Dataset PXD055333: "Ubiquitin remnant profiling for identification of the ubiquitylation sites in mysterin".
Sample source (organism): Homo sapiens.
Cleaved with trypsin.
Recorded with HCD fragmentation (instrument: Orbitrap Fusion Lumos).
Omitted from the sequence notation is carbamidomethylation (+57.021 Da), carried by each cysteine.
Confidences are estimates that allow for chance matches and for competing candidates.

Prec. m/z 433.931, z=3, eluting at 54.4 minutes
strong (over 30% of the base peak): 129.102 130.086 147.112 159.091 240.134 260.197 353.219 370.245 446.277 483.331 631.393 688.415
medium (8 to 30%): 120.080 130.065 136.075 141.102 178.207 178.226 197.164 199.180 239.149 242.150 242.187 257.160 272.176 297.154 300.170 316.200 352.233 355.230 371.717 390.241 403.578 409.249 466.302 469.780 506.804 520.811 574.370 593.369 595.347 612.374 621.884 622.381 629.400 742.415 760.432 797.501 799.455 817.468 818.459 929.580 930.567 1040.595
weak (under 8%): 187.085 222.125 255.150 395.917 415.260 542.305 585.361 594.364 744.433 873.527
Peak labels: y1 = 147.11, y2 = 260.20, y3 = 446.28, y4 = 688.42, y5 = 817.47, b2 = 257.16, b3 = 370.25, b4 = 483.33, b5 = 612.37, b7 = 1040.60, y1-H2O = 129.10, y1-NH3 = 130.09, y2-H2O = 242.19, y5-H2O = 799.46, b2-H2O = 239.15, b2-NH3 = 240.13, b2-H2O++ = 120.08, b3-H2O = 352.23, b3-NH3 = 353.22, b4-NH3 = 466.30, b5-H2O = 594.36, b5-NH3 = 595.35, int(QL) = 242.15, int(WL-CO) = 272.18, int(WL) = 300.17, immonium W = 159.09
Peptide: KQLLEK(+114.04)WLK [0.99]
Modified residues: a diglycine remnant of ubiquitin on K6; Formula: C61H102N16O15; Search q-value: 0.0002; Observed mass: 1298.771 Da; Order not shown by the fragments: K1-Q2